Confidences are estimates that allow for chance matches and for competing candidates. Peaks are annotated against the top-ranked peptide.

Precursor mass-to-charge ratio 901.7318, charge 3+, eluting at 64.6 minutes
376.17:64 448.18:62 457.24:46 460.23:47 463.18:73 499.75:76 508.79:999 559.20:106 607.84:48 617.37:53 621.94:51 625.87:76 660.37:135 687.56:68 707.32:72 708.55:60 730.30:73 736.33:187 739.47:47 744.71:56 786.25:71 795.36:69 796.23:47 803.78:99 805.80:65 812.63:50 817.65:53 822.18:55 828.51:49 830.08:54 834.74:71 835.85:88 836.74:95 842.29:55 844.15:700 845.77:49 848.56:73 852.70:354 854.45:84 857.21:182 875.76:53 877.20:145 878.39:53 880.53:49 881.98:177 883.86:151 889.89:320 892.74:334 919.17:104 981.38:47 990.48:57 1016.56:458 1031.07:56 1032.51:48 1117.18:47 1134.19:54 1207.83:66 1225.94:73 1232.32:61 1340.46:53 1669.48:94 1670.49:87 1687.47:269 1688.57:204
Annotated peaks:
y1 376.17
y2 463.18
y7++ 508.79
y8++ 559.20
b10-H3PO4++ 621.94
y4 707.32
b5 730.30
b11++ 736.33
y11++ 739.47
b12-H3PO4++ 744.71
y12++ 803.78
y5 822.18
b13++ 844.15
b14-H2O++ 883.86
b14++ 892.74
y6 919.17
y7 1016.56
y9 1232.32
b10 1340.46
b13-H2O 1669.48
b13-H2O iso1 1670.49
b13 1687.47
b13 iso1 1688.57
Call: (tmt)-GNSELS(ph)EAENMDTPPDDESK(tmt)
Conf.: 95%
Other contenders: none
Molecular formula: C101[13C]8H174N25[15N]2O48PS | Bond coverage: 12 of 19 | Precursor neutral mass: 2702.174 Da

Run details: Organism(s): Mus musculus. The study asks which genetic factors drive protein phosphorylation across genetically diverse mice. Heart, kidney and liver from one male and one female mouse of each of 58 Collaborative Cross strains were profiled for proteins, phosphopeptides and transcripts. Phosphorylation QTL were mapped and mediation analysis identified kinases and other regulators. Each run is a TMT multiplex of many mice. The sample: strain: Collaborative Cross strains (mixed in multiplex); material: liver; treatment: fasted 6 hours; extract: Fe-NTA phosphopeptide enrichment; multiplexed samples: male and female mice of 58 Collaborative Cross strains plus pooled reference. Protein digestion was performed with trypsin. Ions fragmented via CID. MS2 resolution: low (0.5 m/z tolerance).